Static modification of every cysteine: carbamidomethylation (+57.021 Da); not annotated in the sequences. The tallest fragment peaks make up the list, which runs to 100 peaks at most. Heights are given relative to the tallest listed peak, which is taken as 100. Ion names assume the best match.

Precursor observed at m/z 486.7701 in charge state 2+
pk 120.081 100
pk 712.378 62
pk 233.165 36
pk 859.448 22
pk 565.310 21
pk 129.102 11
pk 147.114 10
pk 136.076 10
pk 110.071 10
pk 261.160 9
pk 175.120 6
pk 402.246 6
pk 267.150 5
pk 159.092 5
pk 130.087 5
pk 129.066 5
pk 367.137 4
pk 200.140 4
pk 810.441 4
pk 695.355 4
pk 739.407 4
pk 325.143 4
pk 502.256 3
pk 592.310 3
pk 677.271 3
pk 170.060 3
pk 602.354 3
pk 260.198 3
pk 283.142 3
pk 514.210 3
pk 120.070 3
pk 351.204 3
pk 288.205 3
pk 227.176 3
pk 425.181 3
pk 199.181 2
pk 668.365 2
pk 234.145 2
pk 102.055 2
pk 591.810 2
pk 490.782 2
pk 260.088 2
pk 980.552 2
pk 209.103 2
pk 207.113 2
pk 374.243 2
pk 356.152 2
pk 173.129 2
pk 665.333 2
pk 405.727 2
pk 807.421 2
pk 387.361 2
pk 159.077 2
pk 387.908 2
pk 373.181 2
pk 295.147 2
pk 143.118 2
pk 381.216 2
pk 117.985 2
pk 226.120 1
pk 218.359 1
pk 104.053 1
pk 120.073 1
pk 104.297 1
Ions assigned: y1 +R = 175.120, y2 +L = 288.205, y3 +N = 402.246, y4 +Y = 565.310, y5 +F = 712.378, y6 +F = 859.448, b2 +LF = 261.160, y5-NH3 = 695.355, a2 = 233.165, internal FF-CO = 267.150, internal FF = 295.147, internal FYN = 425.181, immonium F = 120.081, immonium Y = 136.076
Ranked matches:
1) LFFYNLR | 99%
Mods: none; Formula: C49H69N11O10; Precursor mass error: +2.8 ppm; Matched intensity: 66%; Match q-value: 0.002; Neutral mass: 971.526 Da; Order not shown by the fragments: none

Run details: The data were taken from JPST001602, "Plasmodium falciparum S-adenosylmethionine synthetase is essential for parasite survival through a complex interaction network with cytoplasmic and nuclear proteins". Biotin labelling (50 µM); streptavidin bead enrichment; SP3 tryptic digestion; nanoLC on HSS-T3 C18 with a 40-min gradient; Orbitrap Exploris 480 positive-mode DDA Top10; label-free quantification in MaxQuant; three technical replicates. Conditions of this sample: organism: Plasmodium falciparum; strain: NF54; extract: streptavidin pull-down of biotinylated proteins; method: nanoLC-MS/MS Orbitrap Exploris 480 DDA positive mode. The enzyme used for digestion was trypsin. Fragmentation by HCD.